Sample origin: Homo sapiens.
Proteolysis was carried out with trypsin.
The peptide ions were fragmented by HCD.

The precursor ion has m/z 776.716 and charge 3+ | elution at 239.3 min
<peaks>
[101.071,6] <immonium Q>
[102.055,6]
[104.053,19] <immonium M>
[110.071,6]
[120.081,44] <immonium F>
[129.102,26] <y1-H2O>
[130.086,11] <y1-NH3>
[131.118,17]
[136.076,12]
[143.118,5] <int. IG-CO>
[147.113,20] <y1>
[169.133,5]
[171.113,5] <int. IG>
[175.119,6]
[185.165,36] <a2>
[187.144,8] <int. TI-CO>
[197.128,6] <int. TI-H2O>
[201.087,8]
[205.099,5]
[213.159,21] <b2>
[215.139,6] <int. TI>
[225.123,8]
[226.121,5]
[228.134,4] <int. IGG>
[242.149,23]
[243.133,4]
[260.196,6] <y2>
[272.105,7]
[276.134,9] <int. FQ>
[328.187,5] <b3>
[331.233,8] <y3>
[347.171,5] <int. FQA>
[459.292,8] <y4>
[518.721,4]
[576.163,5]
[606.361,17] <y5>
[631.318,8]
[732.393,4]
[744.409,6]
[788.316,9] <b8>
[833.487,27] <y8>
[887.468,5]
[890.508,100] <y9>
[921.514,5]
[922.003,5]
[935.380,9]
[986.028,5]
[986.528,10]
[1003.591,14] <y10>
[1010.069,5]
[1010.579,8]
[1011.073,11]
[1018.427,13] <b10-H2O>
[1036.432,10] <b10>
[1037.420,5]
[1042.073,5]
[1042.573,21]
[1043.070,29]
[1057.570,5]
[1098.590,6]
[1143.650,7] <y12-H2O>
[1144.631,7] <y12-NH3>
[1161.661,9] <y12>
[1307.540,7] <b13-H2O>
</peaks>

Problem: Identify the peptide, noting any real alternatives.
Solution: IVDDC(cam)GGAFTMGTIGGGIFQAIK - firm

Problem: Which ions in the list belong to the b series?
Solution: b2, b3, b8 and b10.

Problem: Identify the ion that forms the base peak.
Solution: The signal at m/z 890.508 corresponds to y9, namely the last 9 residues (GGGIFQAIK), charge 1+.

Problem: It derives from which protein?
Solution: Mitochondrial import inner membrane translocase subunit Tim17-A (TIMM17A, Q99595), residues 13 to 35.